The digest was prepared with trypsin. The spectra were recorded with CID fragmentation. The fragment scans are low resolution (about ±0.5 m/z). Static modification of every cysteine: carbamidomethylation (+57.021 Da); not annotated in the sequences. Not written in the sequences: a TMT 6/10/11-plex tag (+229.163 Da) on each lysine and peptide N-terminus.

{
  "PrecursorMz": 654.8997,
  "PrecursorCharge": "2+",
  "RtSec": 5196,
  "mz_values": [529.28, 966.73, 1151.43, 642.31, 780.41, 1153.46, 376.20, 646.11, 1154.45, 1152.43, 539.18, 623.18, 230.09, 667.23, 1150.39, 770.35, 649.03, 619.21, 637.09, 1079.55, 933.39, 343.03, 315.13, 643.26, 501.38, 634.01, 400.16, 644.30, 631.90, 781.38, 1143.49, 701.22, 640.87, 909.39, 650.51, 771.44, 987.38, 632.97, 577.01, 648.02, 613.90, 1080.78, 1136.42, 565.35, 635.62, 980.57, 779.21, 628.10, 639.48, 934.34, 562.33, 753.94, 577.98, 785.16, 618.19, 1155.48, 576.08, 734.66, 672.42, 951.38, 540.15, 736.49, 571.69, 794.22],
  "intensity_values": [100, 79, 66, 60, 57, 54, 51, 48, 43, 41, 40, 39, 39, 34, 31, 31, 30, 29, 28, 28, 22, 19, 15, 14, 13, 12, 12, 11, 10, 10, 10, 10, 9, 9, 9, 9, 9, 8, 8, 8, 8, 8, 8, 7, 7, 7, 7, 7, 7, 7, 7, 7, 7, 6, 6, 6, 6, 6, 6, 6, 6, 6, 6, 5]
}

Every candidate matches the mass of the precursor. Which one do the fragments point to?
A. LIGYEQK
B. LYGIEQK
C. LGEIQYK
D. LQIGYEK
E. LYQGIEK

C - LGEIQYK.

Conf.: secure
Ion assignments: 315.13 -> a1; 343.03 -> b1; 376.20 -> y1; 400.16 -> b2; 529.28 -> b3; 539.18 -> y2; 540.15 -> y2 isotope; 642.31 -> b4; 643.26 -> b4 isotope; 646.11 -> p-18^2+; 667.23 -> y3; 770.35 -> b5; 771.44 -> b5 isotope; 780.41 -> y4; 781.38 -> y4 isotope; 909.39 -> y5; 933.39 -> b6; 934.34 -> b6 isotope